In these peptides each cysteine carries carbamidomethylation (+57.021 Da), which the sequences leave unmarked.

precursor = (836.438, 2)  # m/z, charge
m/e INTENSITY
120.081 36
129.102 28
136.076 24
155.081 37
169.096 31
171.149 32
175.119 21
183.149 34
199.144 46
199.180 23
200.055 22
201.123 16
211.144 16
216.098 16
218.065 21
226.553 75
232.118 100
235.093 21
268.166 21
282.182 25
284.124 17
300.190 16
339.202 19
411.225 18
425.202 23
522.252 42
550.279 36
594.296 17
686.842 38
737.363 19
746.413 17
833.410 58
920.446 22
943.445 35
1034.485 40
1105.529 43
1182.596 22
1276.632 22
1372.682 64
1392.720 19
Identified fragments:
175.119 → y_1
550.279 → y_4
833.410 → y_6
920.446 → y_7
1034.485 → y_8
1105.529 → y_9
1372.682 → y_12
686.842 → y_12^2+
737.363 → y_13^2+
199.144 → b_2
300.190 → b_3
282.182 → b_3-H2O
171.149 → a_2
155.081 → internal PG
201.123 → internal VT
268.166 → internal PGL
339.202 → internal PGLA
120.081 → imm. F
Assignment: VVTPGLANSPWPMFR
Confidence: 99%
Close rivals: none found
Molecular formula: C78H118N20O19S
Bonds covered: 8 of 14
Species: Fervidobacterium pennivorans
Precursor neutral mass: 1670.861 Da
Residues whose order the peaks leave open: P4-L6, P10-W11, P12-F14

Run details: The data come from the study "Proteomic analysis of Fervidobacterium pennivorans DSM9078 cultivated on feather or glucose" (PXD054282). The sample comes from Fervidobacterium pennivorans DSM 9078. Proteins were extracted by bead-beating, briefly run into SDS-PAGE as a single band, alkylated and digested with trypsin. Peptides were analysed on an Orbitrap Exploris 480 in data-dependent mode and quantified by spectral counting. Conditions of this sample: strain: DSM 9078; genome: CP003260. Enzyme used for proteolysis: trypsin. MS instrument: Orbitrap Exploris 480.